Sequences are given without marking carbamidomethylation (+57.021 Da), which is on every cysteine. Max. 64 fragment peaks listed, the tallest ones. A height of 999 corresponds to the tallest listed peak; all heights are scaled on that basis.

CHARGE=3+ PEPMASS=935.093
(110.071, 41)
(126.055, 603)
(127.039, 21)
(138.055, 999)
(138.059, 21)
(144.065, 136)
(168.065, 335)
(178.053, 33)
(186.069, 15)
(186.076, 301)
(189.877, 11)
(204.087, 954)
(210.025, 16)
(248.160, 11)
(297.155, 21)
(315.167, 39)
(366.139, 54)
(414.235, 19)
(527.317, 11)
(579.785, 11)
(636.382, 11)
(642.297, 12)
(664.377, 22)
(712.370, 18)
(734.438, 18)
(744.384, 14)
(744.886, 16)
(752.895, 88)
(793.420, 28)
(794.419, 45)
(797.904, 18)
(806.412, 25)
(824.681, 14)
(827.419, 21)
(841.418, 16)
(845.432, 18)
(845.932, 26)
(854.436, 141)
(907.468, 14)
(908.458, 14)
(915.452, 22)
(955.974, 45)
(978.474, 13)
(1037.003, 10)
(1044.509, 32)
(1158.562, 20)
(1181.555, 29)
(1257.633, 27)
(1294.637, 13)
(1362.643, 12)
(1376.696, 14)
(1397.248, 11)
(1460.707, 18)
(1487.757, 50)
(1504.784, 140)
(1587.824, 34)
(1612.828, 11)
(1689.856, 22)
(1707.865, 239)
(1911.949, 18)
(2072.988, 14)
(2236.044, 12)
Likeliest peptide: VSQVLHEGGHN[Glycan:HexNAc4Hex3]VTK (90%)
Chemical formula: C114H187N25O56 | Calculated monoisotopic mass: 2802.2554 Da | Share of listed intensity explained: 75%
Fragment ions:
138.055: HexNAc fragment
204.087: HexNAc
168.065: HexNAc-2H2O
186.076: HexNAc-H2O
1707.865: Y1
854.436: Y1++
1504.784: Y0
144.065: HexNAc fragment
752.895: Y0++
366.139: HexHexNAc
955.974: Y2++
110.071: immonium H
315.167: b3
793.420: b7
1257.633: b12
664.377: b6
297.155: b3-H2O
1158.562: b11
414.235: b4
712.370: y7
841.418: y8
2072.988: Y3
907.468: b9
978.474: y9
527.317: b5
248.160: y2
579.785: b11++
636.382: a6
1037.003: Y3++

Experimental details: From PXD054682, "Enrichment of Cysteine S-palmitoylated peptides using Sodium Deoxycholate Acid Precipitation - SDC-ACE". Species in the dataset: Acyrthosiphon pisum and Mus musculus. Sample conditions: material: tissue membrane protein fraction (pooled TMT mix of six tissues); tmt channels: kidney, heart, brain, liver, brown adipose tissue, white adipose tissue (2 replicates each), tissue mixture; extract: SDC-ACE enriched de-palmitoylated peptides; method: TMTpro labelling, high pH RP fractionation, Orbitrap Exploris 480, HCD; fraction: high pH fraction 03. Proteolysis: trypsin. For these spectra the fragmentation method was HCD.